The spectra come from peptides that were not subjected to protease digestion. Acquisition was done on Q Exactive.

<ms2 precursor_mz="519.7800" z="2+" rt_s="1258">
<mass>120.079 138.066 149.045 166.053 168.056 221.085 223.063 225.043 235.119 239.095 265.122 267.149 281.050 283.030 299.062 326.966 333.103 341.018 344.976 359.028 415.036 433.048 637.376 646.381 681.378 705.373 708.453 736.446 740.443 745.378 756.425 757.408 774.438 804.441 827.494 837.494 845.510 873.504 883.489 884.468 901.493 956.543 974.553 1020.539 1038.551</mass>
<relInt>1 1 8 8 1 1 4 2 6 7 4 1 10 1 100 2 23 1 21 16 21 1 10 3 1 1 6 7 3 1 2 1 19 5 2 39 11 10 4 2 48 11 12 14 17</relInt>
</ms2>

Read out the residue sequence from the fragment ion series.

The precursor sits at m/z 519.7800 with charge 2+, so the neutral mass is 1037.545 Da.

y-ion ladder, read starting at the C-terminus, from H2O plus a proton (19.018):
y1 166.053: +147.035 = M(+15.99)
y2 265.122: +99.069 = V
y(n) 705.373: +440.251 = unidentified residues
y(n) 804.441: +99.068 = V
y(n) 901.493: +97.052 = P
MH+ - last y ion: 137.06 = H

b series from the N-terminal end, starting value H+ (1.007):
b2 235.119: +234.112 = a gap that fits A + Y, or F + S, or H + P (order open)
b(n) 646.381: +411.262 = unidentified residues
b(n) 774.438: +128.057 = Q
b(n) 873.504: +99.066 = V
Spacing between the final b ion and MH+ minus water: 147.04 = M(+15.99)

b 646.381 plus y 705.373 differs from the neutral mass plus two protons by 312.19 = tentatively R + R

Together the steps give HPV<312.19>QVM(+15.99), with each open stretch written as its mass.

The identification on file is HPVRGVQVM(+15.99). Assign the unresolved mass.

Gap 312.19 -> RGV (312.191)
Its calculated mass is 1037.544 Da, and the precursor gives 1037.545.

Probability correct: 99%
Peak assignments: 166.053 (y1), 235.119 (b2), 265.122 (y2), 637.376 (PVRGVQ internal), 646.381 (b6), 705.373 (y6), 740.443 (y7-CH4SO), 756.425 (b7-H2O), 757.408 (b7-NH3), 774.438 (b7), 804.441 (y7), 837.494 (y8-CH4SO), 845.510 (a8), 873.504 (b8), 884.468 (y8-NH3), 901.493 (y8), 1038.551 (p)